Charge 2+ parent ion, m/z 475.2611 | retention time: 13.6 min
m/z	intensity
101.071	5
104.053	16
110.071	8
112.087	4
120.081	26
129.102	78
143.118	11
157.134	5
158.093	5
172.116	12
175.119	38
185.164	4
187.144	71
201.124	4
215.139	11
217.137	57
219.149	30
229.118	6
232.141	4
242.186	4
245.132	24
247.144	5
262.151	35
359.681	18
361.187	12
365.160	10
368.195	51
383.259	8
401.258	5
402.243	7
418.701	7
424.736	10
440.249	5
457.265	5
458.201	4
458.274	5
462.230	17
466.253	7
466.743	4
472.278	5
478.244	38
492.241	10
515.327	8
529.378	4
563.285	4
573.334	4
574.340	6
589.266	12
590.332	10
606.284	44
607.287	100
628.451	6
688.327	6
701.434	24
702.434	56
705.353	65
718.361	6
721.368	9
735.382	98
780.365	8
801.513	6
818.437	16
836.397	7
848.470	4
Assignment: TLKELCSR [uncertain]; or TLKEICSR [uncertain]
Measured neutral mass: 948.508 Da
Fragment annotation (top candidate): 112.09 is imm. R-NH3, 158.09 is y1-NH3, 175.12 is y1, 187.14 is a2, 215.14 is b2, 242.19 is internal LK, 262.15 is y2, 359.68 is y6-NH3++, 365.16 is y3, 368.20 is y6++, 424.74 is y7++, 466.25 is precursor-H2O++, 466.74 is precursor-NH3++, 472.28 is b4, 478.24 is y4, 607.29 is y5, 718.36 is y6-NH3, 735.38 is y6, 848.47 is y7
Probable second peptide in the scan: MLVNTTDR (2+), giving 245.13 is b2, 492.24 is y4, 606.28 is y5, 705.35 is y6, 818.44 is y7

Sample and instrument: Source species: Akkermansia muciniphila ATCC BAA-835. The sample: strain: MucT (ATCC BAA-835); material: cells; medium: basal medium; treatment: vehicle control; time: 12 h. Digestion of the proteins employed trypsin. Measured on Orbitrap Exploris 480 (HCD).